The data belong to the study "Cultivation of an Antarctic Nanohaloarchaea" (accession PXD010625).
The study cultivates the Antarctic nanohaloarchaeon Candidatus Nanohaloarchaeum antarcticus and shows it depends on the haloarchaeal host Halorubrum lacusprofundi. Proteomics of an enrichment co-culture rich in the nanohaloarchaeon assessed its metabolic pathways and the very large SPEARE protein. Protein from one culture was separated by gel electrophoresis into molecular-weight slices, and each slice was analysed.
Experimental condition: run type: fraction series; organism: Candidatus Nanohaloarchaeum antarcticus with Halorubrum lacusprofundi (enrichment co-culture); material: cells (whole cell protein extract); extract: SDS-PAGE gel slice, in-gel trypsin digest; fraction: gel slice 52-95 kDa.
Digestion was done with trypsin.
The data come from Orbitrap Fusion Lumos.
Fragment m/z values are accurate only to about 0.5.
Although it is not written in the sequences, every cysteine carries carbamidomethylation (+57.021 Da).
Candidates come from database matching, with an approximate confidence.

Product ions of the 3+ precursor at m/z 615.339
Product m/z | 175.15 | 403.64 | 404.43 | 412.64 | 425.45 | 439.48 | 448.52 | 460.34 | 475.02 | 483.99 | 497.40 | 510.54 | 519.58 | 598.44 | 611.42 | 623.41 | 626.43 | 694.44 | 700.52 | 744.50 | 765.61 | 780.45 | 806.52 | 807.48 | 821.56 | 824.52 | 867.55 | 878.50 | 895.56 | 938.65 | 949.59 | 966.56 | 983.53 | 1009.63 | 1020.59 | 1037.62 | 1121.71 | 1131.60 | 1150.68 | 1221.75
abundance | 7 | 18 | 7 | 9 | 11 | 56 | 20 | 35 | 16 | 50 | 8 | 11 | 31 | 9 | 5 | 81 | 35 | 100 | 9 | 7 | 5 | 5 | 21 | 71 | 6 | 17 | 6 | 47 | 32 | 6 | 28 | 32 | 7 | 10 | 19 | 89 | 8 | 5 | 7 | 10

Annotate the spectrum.
694.44	y6
1037.62	b10
623.41	y5
807.48	y7
439.48	b8-H2O²⁺ or y8²⁺
483.99	b9²⁺
878.50	y8
626.43	b5
460.34	y4
895.56	b8
966.56	b9
519.58	b10²⁺
949.59	y9
806.52	b7-H2O
448.52	b8²⁺
1020.59	y10
824.52	b7
475.02	b9-H2O²⁺ or y9²⁺
510.54	b10-H2O²⁺ or y10²⁺
1009.63	a10
1221.75	b12
412.64	b7²⁺
598.44	a5
497.40	b4
1121.71	y11
1150.68	b11
175.15	y1
867.55	a8
611.42	b12²⁺

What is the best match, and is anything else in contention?
  RIINEPTAAALAYGLDR (good)

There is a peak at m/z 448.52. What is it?
m/z 448.52, ion b8²⁺, the first 8 residues (RIINEPTA), charge 2+.